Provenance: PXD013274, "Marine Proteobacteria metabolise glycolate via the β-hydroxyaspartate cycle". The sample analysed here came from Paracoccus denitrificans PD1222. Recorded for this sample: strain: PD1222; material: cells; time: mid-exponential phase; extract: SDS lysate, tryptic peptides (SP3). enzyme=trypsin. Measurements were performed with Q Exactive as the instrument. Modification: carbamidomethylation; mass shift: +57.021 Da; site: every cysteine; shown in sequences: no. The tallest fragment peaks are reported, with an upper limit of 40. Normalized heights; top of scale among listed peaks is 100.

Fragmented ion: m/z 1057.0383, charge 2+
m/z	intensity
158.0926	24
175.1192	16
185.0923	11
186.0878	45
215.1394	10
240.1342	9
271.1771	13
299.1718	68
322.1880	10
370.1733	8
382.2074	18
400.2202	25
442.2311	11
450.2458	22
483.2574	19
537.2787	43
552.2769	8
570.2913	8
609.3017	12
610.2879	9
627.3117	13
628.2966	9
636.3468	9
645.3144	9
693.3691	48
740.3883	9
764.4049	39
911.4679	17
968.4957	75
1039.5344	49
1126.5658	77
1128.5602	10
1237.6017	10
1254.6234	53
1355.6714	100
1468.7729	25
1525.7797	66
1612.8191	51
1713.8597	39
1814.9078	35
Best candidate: NALTTSGLTQSAGFAGVSGAFR 99%
Modifications: none
Cleavages seen: 18 of 21
Protein: Amino acid/amide ABC transporter substrate-binding protein, HAAT family (Pden_3957, A1B929)
Precursor neutral mass: 2112.062 Da
Marked peaks: 175.12 = y1+; 322.19 = y2+; 450.25 = y4+; 537.28 = y5+; 636.35 = y6+; 693.37 = y7+; 764.40 = y8+; 911.47 = y9+; 968.50 = y10+; 1039.53 = y11+; 1126.57 = y12+; 1254.62 = y13+; 1355.67 = y14+; 1525.78 = y16+; 1612.82 = y17+; 1713.86 = y18+; 1814.91 = y19+; 186.09 = b2+; 299.17 = b3+; 400.22 = b4+; 1237.60 = y13-NH3+; 382.21 = b4-H2O+; 483.26 = b5-H2O+; 570.29 = b6-H2O+; 627.31 = b7-H2O+; 628.30 = b7-NH3+; 740.39 = b8-H2O+; 1128.56 = b12-NH3+; 158.09 = a2+; 271.18 = a3+; 215.14 = internal-LT